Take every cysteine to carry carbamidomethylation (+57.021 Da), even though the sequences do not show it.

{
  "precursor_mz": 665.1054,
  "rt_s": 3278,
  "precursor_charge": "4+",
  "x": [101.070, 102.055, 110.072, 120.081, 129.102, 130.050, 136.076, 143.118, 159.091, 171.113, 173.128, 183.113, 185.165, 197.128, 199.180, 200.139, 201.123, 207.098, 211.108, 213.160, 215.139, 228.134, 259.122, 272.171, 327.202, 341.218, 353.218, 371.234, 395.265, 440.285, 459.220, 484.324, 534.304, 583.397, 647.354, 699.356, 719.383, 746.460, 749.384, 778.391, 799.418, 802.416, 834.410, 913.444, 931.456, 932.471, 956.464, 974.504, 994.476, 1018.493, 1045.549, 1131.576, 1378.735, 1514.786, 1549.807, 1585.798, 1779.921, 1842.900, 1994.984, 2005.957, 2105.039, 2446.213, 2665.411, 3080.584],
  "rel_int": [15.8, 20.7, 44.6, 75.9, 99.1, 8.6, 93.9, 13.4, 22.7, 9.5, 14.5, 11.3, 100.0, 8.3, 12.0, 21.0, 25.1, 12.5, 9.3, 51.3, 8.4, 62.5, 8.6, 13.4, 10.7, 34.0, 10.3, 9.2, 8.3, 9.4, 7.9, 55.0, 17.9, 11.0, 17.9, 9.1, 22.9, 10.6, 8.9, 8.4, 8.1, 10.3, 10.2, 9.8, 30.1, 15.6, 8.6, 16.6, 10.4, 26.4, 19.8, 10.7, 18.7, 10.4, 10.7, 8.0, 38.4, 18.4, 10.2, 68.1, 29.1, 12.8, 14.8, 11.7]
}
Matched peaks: 272.17 (y2 +PR); 534.30 (y4 +YV); 719.38 (y6 +GQ); 834.41 (y7 +D); 931.46 (y8 +P); 1018.49 (y9 +S); 1131.58 (y10 +L); 1842.90 (y16); 2005.96 (y17 +Y); 2105.04 (y18 +V); 213.16 (b2 +VL); 440.29 (b4 +LN); 913.44 (y8-H2O); 994.48 (y17-H2O++); 185.17 (a2); 173.13 (internal-LS-CO); 183.11 (internal-LS-H2O); 197.13 (internal-VP); 200.14 (internal-LN-CO); 201.12 (internal-LS); 228.13 (internal-LN); 327.20 (internal-NLV); 341.22 (internal-LLN); 101.07 (immonium Q); 102.06 (immonium E); 110.07 (immonium H); 136.08 (immonium Y)
Likeliest peptide: VLLNLVYETTDKHLSPDGQYVPR
Estimated confidence: very high
Mods: none | Chemical formula: C120H189N31O37 | Theoretical neutral mass: 2656.3861 Da | Organism: Mus musculus | Precursor neutral mass: 2656.392 Da | Order not shown by the fragments: V1-L2, L3-N4, E8-H13, G18-Q19, Y20-V21, P22-R23

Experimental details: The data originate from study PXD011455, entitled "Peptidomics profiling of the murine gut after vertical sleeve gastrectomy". The origin of the sample is Mus musculus. Recorded for this sample: extract: 80% acetonitrile supernatant, HLB solid phase extraction, reduced and alkylated peptides. The peptides were not produced by a protease digestion step. Instrument = Q Exactive.